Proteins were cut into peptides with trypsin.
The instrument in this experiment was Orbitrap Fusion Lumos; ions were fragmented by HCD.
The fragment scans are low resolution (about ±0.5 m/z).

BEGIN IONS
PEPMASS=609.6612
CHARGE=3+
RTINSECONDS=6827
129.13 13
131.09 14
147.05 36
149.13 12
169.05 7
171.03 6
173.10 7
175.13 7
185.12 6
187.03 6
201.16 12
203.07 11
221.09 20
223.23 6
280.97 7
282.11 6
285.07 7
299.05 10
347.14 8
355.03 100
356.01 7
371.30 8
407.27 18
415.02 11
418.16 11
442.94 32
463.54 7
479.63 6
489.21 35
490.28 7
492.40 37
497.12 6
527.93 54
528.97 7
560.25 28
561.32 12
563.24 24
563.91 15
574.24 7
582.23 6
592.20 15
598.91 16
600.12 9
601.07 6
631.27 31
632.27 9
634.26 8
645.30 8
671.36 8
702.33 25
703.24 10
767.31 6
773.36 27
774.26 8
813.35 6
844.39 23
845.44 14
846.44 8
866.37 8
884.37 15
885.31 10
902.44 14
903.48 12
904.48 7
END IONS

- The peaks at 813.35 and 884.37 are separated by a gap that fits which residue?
  The observed gap, 71.02, agrees with the residue mass of alanine (A), 71.04.

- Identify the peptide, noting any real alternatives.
  VTVGGDAAAAAVAAAAAAAATR
Certainty: 0.99
Other contenders: none close

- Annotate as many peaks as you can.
  a2 = 173.10; y1 = 175.13; b2 = 201.16; y3 = 347.14; b10^2+ = 407.27; y4 = 418.16; b11^2+ = 442.94; y5 = 489.21; y5 isotope = 490.28; b12^2+ = 492.40; b13^2+ = 527.93; y6 = 560.25; y6 isotope = 561.32; b14^2+ = 563.24; b7-18 = 582.23; b15^2+ = 598.91; y7 = 631.27; y7 isotope = 632.27; b16^2+ = 634.26; b8 = 671.36; y8 = 702.33; y8 isotope = 703.24; b20-18^2+ = 767.31; y9 = 773.36; y9 isotope = 774.26; b10 = 813.35; y10 = 844.39; y10 isotope = 845.44; b11-18 = 866.37; b11 = 884.37; b11 isotope = 885.31

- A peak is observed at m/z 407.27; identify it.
  At m/z 407.27: b10^2+, corresponding to the first 10 residues (VTVGGDAAAA), charge 2+.